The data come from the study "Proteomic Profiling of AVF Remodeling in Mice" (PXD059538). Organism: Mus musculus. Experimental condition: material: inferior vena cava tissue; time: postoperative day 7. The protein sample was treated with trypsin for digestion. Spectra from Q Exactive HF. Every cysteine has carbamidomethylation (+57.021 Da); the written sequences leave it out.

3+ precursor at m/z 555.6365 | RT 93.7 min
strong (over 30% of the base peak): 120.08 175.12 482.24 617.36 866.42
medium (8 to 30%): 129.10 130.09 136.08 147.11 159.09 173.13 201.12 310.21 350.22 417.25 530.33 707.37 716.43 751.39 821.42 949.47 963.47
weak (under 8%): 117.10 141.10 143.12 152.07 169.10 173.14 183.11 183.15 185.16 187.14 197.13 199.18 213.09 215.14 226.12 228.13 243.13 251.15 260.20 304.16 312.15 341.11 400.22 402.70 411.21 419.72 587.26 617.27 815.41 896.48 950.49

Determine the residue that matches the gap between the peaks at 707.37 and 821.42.
Taking the difference yields 114.05, in agreement with asparagine (N), residue mass 114.04.

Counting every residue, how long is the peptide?
Residue count: 14.

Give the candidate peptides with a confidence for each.
VLHLEDNQVSIIER
Confidence: almost certain, 99%
Also possible: -

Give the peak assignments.
175.12 is y1 | 185.16 is a2 | 304.16 is y2 | 350.22 is b3 | 400.22 is y3-NH3 | 402.70 is b7-NH3++ | 411.21 is b7++ | 417.25 is y3 | 530.33 is y4 | 617.36 is y5 | 707.37 is b6 | 716.43 is y6 | 821.42 is b7 | 949.47 is b8

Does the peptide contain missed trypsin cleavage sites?
Zero missed sites.

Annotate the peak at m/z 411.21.
The ion b7++ accounts for m/z 411.21: the first 7 residues (VLHLEDN), charge 2+.

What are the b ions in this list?
b3, b6, b7 and b8.

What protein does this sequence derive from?
Slit homolog 3 protein (Slit3, Q9WVB4), residues 89 to 102.